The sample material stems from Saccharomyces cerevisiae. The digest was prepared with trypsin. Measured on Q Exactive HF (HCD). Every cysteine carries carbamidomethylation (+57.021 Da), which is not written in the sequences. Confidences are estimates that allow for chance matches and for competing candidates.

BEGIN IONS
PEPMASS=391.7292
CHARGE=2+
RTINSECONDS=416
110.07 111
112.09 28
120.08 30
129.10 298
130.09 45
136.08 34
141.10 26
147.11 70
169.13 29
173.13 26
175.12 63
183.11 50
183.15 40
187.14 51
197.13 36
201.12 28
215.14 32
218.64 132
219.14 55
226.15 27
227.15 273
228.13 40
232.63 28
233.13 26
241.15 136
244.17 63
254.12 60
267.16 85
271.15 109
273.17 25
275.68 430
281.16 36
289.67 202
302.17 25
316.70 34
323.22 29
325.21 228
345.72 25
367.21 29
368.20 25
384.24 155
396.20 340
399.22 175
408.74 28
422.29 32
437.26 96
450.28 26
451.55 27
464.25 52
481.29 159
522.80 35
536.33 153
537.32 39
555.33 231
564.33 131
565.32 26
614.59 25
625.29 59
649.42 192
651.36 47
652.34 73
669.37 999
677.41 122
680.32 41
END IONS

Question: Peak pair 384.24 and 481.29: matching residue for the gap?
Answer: Measured gap 97.05 versus residue mass 97.05: a match to proline (P).

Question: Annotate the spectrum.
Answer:
Imm-R-NH3	112.09
b2	228.13
b4-NH3++	232.63
b4++	241.15
b5-NH3++	281.16
b5++	289.67
y3	302.17
b3-NH3	367.21
internal-NRP	368.20
b3	384.24
y4	399.22
internal-RPPV	450.28
b4	481.29
y5-H2O	537.32
y5	555.33
a6	649.42
y6-H2O	651.36
y6-NH3	652.34
y6	669.37
b6	677.41

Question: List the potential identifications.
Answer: INRPPVS
Assignment confidence: almost certain
Not ruled out: none close

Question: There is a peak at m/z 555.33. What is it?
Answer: Peak m/z 555.33 -> y5: the last 5 residues (RPPVS), charge 1+.

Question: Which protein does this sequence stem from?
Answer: Large ribosomal subunit protein eL18B (RPL18B, P0CX50), residues 57 to 63.